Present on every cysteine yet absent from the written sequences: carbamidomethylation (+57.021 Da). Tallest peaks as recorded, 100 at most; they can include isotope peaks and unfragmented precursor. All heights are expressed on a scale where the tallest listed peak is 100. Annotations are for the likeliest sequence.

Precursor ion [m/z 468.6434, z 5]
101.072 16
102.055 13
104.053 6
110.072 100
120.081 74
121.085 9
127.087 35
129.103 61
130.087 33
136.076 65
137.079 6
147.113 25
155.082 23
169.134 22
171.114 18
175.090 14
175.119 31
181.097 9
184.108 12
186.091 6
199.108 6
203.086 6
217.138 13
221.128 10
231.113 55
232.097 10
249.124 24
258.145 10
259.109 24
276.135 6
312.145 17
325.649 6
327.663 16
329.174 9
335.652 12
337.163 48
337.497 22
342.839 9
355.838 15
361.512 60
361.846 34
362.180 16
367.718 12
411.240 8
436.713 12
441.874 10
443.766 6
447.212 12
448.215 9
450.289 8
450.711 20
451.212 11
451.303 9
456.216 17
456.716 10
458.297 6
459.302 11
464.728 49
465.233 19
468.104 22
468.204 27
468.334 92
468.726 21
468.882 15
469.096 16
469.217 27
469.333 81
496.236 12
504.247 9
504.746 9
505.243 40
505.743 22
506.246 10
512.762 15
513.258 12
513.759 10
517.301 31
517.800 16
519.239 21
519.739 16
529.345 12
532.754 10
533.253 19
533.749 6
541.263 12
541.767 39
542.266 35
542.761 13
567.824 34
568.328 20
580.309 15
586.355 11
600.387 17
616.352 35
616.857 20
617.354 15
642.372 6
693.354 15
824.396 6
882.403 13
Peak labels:
| m/z | ion |
|---|---|
| 175.12 | y1 |
| 443.77 | y7 2+ |
| 517.30 | y8 2+ |
| 567.82 | y9 2+ |
| 616.35 | y10 2+ |
| 411.24 | y10 3+ |
| 450.71 | b7 2+ |
| 519.24 | b8 2+ |
| 642.37 | y5-NH3 |
| 882.40 | b7-H2O |
| 468.20 | WGSH internal |
| 101.07 | imm. Q |
| 102.06 | imm. E |
| 110.07 | imm. H |
| 120.08 | imm. F |
| 121.09 | imm. F 13C |
| 451.21 | b7 2+ 13C |
| 517.80 | y8 2+ 13C |
| 519.74 | b8 2+ 13C |
| 568.33 | y9 2+ 13C |
| 616.86 | y10 2+ 13C |
| 617.35 | y10 2+ 13C2 |
What it could be:
1. HFREWGSHAPTFQVQSIRR (prob. 90%)
Precursor mass error: -1.1 ppm; Intensity explained: 26%; Bond coverage: 7 of 18; Source protein: Beta-crystallin A4 (CRYBA4, P53673); Protein positions: 175-193; Neutral mass: 2338.181 Da; Order not shown by the fragments: H1-S7, Q13-R18

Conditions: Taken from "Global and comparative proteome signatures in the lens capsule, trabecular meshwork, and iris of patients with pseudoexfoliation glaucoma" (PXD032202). Species: Homo sapiens. Proteins were proteolysed with trypsin. Data were collected with HCD fragmentation on Q Exactive.